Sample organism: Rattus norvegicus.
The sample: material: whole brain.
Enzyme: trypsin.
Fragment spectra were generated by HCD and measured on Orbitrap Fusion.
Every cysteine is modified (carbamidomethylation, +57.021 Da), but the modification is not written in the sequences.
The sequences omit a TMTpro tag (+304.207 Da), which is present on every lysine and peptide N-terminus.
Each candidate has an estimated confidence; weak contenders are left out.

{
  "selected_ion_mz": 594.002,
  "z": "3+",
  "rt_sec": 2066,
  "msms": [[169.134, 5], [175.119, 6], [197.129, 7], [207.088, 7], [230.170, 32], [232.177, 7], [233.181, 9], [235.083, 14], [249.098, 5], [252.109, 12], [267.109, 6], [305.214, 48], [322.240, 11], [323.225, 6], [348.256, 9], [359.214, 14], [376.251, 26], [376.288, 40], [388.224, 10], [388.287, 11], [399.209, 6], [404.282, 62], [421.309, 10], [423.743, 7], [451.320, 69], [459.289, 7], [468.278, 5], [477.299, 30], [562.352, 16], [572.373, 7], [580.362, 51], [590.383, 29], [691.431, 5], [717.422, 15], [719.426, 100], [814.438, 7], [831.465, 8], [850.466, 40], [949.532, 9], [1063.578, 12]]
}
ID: ATLEMVNHEK, probability 0.99
Modified residues: only the fixed ones
Formula: C65[13C]14H132N16[15N]4O23S
Calculated monoisotopic mass: 1778.9846 Da
Explained intensity: 67%
Bond coverage: 9 of 9
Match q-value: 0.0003
Source protein: Neurofilament medium polypeptide (Nefm, P12839)
Neutral mass: 1778.984 Da
Residues the ladder does not order: none
Annotated peaks:
- internal HE-H2O, 249.10
- internal NH, 252.11
- internal HE, 267.11
- tag ion, 305.21
- a1+, 348.26
- y3++, 359.21
- b1+, 376.25
- y1+, 451.32
- b2-H2O+, 459.29
- b2+, 477.30
- y2-H2O+, 562.35
- b3-H2O+, 572.37
- y2+, 580.36
- b3+, 590.38
- a4+, 691.43
- y3+, 717.42
- b4+, 719.43
- y4-NH3+, 814.44
- y4+, 831.47
- b5+, 850.47
- b6+, 949.53
- b7+, 1063.58